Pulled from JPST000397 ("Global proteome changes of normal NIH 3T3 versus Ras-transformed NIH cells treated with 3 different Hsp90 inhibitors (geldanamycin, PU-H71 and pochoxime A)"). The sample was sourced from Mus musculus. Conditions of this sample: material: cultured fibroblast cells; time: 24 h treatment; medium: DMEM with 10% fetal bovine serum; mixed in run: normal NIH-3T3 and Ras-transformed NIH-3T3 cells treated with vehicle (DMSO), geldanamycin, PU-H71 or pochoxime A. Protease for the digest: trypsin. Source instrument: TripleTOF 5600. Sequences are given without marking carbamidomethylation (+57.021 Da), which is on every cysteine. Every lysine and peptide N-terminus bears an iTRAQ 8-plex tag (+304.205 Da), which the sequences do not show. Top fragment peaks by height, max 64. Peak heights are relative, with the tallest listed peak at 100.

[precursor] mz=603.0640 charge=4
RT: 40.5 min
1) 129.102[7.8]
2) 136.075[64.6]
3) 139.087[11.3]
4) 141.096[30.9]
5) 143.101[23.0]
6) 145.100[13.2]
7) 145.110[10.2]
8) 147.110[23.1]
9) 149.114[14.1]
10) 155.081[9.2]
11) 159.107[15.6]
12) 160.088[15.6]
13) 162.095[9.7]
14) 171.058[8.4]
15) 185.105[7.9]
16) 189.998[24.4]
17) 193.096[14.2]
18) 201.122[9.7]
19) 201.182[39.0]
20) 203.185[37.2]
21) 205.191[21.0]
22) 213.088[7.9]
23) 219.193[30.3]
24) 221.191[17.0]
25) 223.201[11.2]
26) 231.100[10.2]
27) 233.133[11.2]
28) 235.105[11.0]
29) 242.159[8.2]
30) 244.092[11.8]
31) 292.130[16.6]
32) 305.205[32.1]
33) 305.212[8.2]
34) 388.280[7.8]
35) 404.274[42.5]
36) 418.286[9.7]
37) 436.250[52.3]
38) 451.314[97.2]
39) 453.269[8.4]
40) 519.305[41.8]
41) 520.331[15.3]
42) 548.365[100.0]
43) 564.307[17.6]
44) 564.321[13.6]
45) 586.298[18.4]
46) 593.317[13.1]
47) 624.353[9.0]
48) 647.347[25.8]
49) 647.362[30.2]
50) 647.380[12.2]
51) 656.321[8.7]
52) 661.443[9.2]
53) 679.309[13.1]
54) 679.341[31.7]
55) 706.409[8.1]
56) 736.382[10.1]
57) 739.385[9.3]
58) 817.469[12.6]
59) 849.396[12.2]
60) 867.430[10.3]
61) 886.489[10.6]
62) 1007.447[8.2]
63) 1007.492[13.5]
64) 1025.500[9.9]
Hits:
* MQDTSASFGYQLDLPK, probability 0.99
Molecular formula: C93[13C]14H169N25[15N]2O33S; Monoisotopic mass: 2408.2507 Da; Matched intensity: 34%; Cleavages seen: 8 of 15; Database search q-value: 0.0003; Organism: Mus musculus; Neutral mass: 2408.227 Da; Order taken from the database: T4-S5, A6-S7, F8-D13
Peaks accounted for: 136.075 [immonium Y]; 305.212 [tag ion]; 436.250 [b_1+]; 451.314 [y_1+]; 548.365 [y_2+]; 564.307 [b_2+]; 661.443 [y_3+]; 679.341 [b_3+]; 849.396 [b_5-H2O+]; 867.430 [b_5+]; 1007.492 [b_7-H2O+]; 1025.500 [b_7+]